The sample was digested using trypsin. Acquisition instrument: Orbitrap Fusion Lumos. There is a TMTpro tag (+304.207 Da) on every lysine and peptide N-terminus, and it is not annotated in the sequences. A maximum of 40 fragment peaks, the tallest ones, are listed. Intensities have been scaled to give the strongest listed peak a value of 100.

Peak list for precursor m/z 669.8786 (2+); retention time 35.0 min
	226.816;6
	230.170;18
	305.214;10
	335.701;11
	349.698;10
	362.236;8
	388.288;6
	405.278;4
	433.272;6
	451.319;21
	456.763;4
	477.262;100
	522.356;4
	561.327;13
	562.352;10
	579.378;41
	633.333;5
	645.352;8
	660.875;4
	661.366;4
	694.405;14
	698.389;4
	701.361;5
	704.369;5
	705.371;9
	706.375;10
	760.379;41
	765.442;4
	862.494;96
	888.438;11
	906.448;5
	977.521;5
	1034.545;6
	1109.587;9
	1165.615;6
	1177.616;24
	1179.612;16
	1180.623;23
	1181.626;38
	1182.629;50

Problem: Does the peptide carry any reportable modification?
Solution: No, none to report.

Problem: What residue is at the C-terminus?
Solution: Lysine (K).

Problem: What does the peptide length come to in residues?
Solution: A total of 7 residues.

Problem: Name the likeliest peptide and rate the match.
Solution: GDPADQK, confident

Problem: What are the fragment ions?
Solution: 451.319 (y1 +K) | 579.378 (y2 +Q) | 694.405 (y3 +D) | 765.442 (y4 +A) | 862.494 (y5 +P) | 977.521 (y6 +D) | 362.236 (b1 +G) | 477.262 (b2 +D) | 645.352 (b4 +PA) | 760.379 (b5 +D) | 888.438 (b6 +Q) | 562.352 (y2-NH3) | 660.875 (prec-H2O++) | 661.366 (prec-NH3++) | 305.214 (intact tag)

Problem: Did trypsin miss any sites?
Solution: Zero.

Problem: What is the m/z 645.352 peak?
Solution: The peak at m/z 645.352 belongs to b4, i.e. the first 4 residues (GDPA), charge 1+.

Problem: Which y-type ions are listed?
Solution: y1, y2, y3, y4, y5 and y6.